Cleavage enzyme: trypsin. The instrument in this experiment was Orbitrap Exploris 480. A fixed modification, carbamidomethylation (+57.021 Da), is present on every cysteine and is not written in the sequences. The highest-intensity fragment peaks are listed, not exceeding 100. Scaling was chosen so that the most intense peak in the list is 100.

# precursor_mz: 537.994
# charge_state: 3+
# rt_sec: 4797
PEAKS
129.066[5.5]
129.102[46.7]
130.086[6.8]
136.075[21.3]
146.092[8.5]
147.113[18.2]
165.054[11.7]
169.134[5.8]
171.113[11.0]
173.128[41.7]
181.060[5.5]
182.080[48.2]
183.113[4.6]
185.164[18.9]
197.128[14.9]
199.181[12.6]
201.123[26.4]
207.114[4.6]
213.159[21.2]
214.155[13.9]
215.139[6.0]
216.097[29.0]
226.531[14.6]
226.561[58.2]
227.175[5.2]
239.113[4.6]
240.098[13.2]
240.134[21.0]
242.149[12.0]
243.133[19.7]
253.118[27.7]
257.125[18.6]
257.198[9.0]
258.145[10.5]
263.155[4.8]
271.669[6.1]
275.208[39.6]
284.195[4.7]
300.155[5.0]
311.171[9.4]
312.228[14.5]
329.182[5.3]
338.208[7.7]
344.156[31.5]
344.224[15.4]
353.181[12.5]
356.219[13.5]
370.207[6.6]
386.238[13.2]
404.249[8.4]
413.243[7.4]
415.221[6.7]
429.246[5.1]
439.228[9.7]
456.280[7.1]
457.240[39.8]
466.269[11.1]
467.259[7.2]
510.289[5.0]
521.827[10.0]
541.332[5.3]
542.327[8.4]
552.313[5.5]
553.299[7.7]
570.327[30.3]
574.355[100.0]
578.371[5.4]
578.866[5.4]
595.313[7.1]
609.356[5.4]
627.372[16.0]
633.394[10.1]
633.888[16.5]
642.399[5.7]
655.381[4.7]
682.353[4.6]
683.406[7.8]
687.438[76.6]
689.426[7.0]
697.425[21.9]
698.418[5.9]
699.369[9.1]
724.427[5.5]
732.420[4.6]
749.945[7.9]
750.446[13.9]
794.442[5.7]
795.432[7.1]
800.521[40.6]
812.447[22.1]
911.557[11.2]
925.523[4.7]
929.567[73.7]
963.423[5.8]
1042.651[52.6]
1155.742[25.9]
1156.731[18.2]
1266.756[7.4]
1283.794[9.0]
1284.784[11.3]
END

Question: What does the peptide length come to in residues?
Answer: Residue count: 14.

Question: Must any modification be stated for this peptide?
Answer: None to report.

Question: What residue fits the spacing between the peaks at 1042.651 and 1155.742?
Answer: Gap of 113.091 observed, consistent with residue mass 113.084 for leucine or isoleucine (L/I).

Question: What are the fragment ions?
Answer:
mz,ion
147.113,y1
275.208,y2
404.249,y3
574.355,y5
687.438,y6
344.224,y6^2
800.521,y7
929.567,y8
1042.651,y9
521.827,y9^2
1155.742,y10
578.371,y10^2
1283.794,y11
642.399,y11^2
749.945,y13^2
201.123,b2
329.182,b3
457.240,b4
570.327,b5
683.406,b6
812.447,b7
925.523,b8
129.102,y1-H2O
130.086,y1-NH3
257.198,y2-H2O
386.238,y3-H2O
911.557,y8-H2O
456.280,y8-H2O^2
1266.756,y11-NH3
633.394,y11-H2O^2
633.888,y11-NH3^2
697.425,y12-H2O^2
183.113,b2-H2O
311.171,b3-H2O
439.228,b4-H2O
552.313,b5-H2O
553.299,b5-NH3
794.442,b7-H2O
795.432,b7-NH3
724.427,b13-H2O^2
173.128,a2
429.246,a4
542.327,a5
171.113,int(LG)
199.181,int(II-CO)
214.155,int(QI-CO)
215.139,int(IE-CO)
216.097,int(SQ)
227.175,int(II)
240.134,int(EK-H2O)
242.149,int(QI)
243.133,int(IE)
257.125,int(QQ)
258.145,int(EK)
284.195,int(ILG)
300.155,int(GLE)
338.208,int(IIE-H2O)
344.156,int(SQQ)
356.219,int(IIE)
370.207,int(QQI)
750.446,y13^2 isotope

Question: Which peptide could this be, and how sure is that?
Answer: {"LSQQIIEILGLEKK": 0.99}

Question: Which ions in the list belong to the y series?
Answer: y1, y2, y3, y5, y6, y7, y8, y9, y10, y11 and y13.